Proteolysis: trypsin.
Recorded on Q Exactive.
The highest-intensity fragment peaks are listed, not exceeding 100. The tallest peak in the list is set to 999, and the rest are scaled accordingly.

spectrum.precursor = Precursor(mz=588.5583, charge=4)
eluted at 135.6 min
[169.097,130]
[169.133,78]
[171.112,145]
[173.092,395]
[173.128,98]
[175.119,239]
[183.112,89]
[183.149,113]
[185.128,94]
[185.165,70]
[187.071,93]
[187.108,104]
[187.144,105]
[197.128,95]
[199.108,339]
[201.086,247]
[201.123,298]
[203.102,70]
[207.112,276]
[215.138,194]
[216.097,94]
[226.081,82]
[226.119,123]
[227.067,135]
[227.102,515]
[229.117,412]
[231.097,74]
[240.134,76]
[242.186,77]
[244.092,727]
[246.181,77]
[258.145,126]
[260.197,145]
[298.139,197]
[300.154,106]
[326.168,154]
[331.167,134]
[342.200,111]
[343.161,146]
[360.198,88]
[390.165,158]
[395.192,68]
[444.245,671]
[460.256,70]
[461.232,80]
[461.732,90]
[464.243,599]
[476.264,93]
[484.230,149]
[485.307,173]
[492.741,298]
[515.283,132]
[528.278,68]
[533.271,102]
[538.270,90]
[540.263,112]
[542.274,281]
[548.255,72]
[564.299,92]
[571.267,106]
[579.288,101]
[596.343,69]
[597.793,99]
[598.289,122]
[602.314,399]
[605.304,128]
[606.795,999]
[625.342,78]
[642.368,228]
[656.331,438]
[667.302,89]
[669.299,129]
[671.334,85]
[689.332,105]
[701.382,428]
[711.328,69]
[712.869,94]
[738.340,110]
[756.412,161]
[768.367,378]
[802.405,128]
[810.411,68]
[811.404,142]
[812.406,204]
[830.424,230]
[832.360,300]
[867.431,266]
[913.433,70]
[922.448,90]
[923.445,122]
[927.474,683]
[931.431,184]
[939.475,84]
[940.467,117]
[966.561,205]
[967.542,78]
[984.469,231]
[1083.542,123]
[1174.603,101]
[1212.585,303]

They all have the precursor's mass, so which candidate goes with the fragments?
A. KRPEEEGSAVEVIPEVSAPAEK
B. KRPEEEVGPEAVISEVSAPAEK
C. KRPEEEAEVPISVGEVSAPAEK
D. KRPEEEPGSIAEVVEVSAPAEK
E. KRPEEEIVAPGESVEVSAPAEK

The peptide is KRPEEEGSAVEVIPEVSAPAEK (A). b and y ions matched to peaks: 17 for A, 6 for B, 7 for C, 7 for D and 6 for E.

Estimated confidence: 99%
Annotated peaks: int(GSA) 216.10, int(APA) 240.13, y5++ 258.15, int(PAE) 298.14, int(AVE) 300.15, int(PEV) 326.17, int(EVI) 342.20, y4+ 444.25, y9++ 464.24, b9-NH3++ 484.23, b9++ 492.74, y5+ 515.28, b10-H2O++ 533.27, b10++ 542.27, b11-H2O++ 597.79, b11-NH3++ 598.29, y6+ 602.31, b11++ 606.80, b12++ 656.33, y7+ 701.38, b13++ 712.87, y8+ 830.42, b8+ 913.43, y9+ 927.47, b9+ 984.47, b10+ 1083.54, b11+ 1212.59